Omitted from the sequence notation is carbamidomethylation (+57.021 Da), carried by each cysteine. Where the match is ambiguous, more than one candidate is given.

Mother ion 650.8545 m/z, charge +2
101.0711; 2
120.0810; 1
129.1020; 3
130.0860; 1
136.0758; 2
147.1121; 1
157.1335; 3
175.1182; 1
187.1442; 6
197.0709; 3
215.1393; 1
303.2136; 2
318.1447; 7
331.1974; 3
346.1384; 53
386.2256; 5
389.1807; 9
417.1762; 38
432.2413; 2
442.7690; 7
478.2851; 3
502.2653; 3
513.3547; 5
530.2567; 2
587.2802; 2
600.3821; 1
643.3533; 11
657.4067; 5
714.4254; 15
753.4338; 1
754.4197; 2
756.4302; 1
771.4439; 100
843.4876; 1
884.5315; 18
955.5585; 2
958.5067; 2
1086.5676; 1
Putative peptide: [Gln->pyro-Glu]-QYAAIGGGSPIRK, 99%
Elemental formula: C58H93N17O17
Share of listed intensity explained: 89%
Source protein: Ferrochelatase (SMACR_00926, A0A8S8ZUQ3)
Observed mass: 1299.694 Da
Annotation: [(101.0711, "Q immonium"), (129.1020, "y1-H2O"), (130.0860, "y1-NH3"), (136.0758, "Y immonium"), (147.1121, "y1"), (303.2136, "y2"), (318.1447, "a3"), (346.1384, "b3"), (386.2256, "y8 2+"), (389.1807, "a4"), (417.1762, "b4"), (442.7690, "y9 2+"), (478.2851, "y10 2+"), (502.2653, "a5"), (513.3547, "y4"), (530.2567, "b5"), (587.2802, "b6"), (600.3821, "y5"), (657.4067, "y6"), (714.4254, "y7"), (753.4338, "y8-H2O"), (754.4197, "y8-NH3"), (771.4439, "y8"), (884.5315, "y9"), (955.5585, "y10")]

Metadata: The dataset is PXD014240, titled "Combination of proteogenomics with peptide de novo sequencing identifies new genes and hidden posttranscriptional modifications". The sample derives from Sordaria macrospora. Recorded for this sample: strain: R19027 (wild type); genotype: wild type; genome: PRJNA391581; material: mycelium; time: 7 days; medium: BMM liquid medium; method: trypsin digestion, pH 8. Peptides were generated by digestion with trypsin.